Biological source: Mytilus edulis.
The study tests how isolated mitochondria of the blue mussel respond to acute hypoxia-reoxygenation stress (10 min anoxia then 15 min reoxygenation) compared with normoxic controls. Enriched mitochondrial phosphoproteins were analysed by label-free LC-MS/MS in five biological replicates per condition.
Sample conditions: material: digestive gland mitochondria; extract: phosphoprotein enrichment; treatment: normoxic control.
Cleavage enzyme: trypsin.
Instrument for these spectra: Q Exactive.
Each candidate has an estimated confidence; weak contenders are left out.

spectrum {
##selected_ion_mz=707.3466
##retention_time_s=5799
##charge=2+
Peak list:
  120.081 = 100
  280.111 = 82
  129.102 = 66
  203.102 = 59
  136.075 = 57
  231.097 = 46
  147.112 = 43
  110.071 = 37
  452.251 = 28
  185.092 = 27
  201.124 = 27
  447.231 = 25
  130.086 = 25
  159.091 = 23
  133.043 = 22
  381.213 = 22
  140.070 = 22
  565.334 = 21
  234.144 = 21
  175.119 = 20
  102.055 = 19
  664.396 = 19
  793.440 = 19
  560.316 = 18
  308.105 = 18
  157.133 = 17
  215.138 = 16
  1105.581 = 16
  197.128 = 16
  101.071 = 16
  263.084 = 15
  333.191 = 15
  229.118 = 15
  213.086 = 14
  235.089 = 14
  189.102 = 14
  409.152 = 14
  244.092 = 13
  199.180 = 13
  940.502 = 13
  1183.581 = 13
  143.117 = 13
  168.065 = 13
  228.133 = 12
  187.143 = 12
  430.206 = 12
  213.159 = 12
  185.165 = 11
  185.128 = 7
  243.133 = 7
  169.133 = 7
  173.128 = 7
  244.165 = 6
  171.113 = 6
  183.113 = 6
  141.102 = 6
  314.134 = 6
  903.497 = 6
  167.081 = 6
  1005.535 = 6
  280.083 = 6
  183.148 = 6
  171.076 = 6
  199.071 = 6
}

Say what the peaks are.
102.055 [imm E], 120.081 [imm F], 129.102 [y1-H2O], 130.086 [y1-NH3], 147.112 [y1], 203.102 [a2], 213.086 [b2-H2O], 231.097 [b2], 234.144 [y2], 381.213 [y3], 452.251 [y4], 565.334 [y5], 664.396 [y6], 793.440 [y7], 940.502 [y8], 1183.581 [y10]

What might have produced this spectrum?
* TEENFEVIAFSK, probability 99%

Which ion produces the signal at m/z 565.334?
m/z 565.334 is identified as y5, representing the last 5 residues (IAFSK), charge 1+.